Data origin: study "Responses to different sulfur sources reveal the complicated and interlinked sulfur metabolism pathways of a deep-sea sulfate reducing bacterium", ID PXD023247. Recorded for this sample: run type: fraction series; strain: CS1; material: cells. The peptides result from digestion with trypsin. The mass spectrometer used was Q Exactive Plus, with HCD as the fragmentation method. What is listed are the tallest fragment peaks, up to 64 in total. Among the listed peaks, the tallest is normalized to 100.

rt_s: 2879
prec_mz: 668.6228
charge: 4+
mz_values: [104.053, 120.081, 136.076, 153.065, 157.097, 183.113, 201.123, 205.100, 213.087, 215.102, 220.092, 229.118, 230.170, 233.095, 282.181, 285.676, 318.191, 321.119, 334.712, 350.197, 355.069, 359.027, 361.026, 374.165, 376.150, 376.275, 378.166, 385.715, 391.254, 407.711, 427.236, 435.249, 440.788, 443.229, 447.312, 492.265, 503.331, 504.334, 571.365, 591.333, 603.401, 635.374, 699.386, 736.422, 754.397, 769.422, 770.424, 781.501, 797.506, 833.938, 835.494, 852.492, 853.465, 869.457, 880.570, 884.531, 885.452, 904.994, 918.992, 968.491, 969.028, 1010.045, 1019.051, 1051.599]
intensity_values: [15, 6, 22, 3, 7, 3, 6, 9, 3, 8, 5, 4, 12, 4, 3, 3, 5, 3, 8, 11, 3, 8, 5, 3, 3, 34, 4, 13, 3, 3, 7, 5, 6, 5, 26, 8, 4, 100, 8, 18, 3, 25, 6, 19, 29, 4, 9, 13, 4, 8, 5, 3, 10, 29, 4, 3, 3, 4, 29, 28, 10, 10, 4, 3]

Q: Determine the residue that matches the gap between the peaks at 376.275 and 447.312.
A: Here the gap is 71.037, a match for alanine (A) with its residue mass of 71.037.

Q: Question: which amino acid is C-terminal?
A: Lysine [K].

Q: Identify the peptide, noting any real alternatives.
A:
#1 [TMT6plex]-FDVYVDPDK[TMT6plex]EAVVTMGAK[TMT6plex], probability 0.99

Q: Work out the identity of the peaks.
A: imm M = 104.053, imm F = 120.081, imm Y = 136.076, internal-VT-H2O = 183.113, internal-VT = 201.123, internal-TM-CO = 205.100, internal-DP = 213.087, internal-DV = 215.102, tag ion = 230.170, internal-TM = 233.095, y4++ = 318.191, y1+ = 376.275, internal-DVY = 378.166, y2+ = 447.312, b2+ = 492.265, y3+ = 504.334, b3+ = 591.333, y4+ = 635.374, internal-PDK[TMT6plex]E = 699.386, y5+ = 736.422, b4+ = 754.397, b9++ = 769.422, internal-PDK[TMT6plex]EA = 770.424, b10++ = 833.938, y6+ = 835.494, y12++ = 852.492, b5+ = 853.465, b11++ = 869.457, b12++ = 918.992, b6+ = 968.491, b14-H2O++ = 1010.045, b14++ = 1019.051